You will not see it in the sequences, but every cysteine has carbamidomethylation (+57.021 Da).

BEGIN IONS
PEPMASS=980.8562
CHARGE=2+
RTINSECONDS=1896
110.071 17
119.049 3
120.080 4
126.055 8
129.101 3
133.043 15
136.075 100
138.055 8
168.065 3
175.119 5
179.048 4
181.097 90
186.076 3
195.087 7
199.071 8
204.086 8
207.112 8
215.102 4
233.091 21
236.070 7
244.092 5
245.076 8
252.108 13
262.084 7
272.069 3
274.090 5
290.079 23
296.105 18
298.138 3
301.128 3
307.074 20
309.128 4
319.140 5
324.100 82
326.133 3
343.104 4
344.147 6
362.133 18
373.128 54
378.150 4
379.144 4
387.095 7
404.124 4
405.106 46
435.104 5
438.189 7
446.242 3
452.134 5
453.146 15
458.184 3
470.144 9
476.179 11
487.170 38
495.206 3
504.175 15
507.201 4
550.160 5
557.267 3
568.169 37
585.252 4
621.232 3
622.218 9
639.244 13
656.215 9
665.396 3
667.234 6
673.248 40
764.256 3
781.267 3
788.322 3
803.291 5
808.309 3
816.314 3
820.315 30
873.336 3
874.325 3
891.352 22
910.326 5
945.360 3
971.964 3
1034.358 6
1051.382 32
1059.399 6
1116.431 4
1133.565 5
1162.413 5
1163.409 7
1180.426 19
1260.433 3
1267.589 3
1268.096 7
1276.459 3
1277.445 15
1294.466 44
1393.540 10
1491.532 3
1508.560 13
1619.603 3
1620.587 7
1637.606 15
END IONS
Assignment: YCEDVNECAFWNHGC (prob. 99%)
Mods: only the fixed ones
Chemical formula: C82H109N23O28S3
Calculated mass: 1959.6975 Da
Precursor mass error: +0.2 ppm
Intensity explained: 73%
Bonds covered: 13 of 14
Organism: Homo sapiens
Observed mass: 1959.698 Da
Fragment matches:
110.071: imm. H
120.080: imm. F
133.043: imm. C(cam)
136.075: imm. Y
179.048: y1
195.087: internal HG
215.102: internal DV
236.070: y2
244.092: internal NE
245.076: internal ED
252.108: internal NH
262.084: internal CE-CO
272.069: internal CE-H2O
290.079: internal CE
296.105: a2
301.128: internal WN
309.128: internal NHG
324.100: b2
326.133: internal EDV-H2O
344.147: internal EDV
373.128: y3
379.144: internal CAF
387.095: internal CED-H2O
404.124: internal NEC
405.106: internal CED
438.189: internal WNH
453.146: b3
458.184: internal EDVN
470.144: y4-NH3
487.170: y4
495.206: internal WNHG
504.175: internal CEDV
550.160: b4-H2O
568.169: b4
585.252: internal FWNH
639.244: a5
667.234: b5
673.248: y5
764.256: b6-NH3
803.291: y6-NH3
820.315: y6
874.325: y7-NH3
891.352: y7
910.326: b7
1034.358: y8-NH3
1051.382: y8
1162.413: y9-H2O
1163.409: y9-NH3
1180.426: y9
1276.459: y10-H2O
1277.445: y10-NH3
1294.466: y10
1393.540: y11
1491.532: y12-NH3
1508.560: y12
1619.603: y13-H2O
1620.587: y13-NH3
1637.606: y13

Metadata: This one is from Homo sapiens. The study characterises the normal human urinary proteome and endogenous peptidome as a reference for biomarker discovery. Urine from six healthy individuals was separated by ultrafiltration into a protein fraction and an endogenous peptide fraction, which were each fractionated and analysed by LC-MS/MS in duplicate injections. Conditions of this sample: material: urine; clinical group: healthy; extract: protein fraction (ultrafiltration retentate, digested); fraction: fraction 3-5; method: LC-MS/MS, Q Exactive. Fragmentation technique: HCD.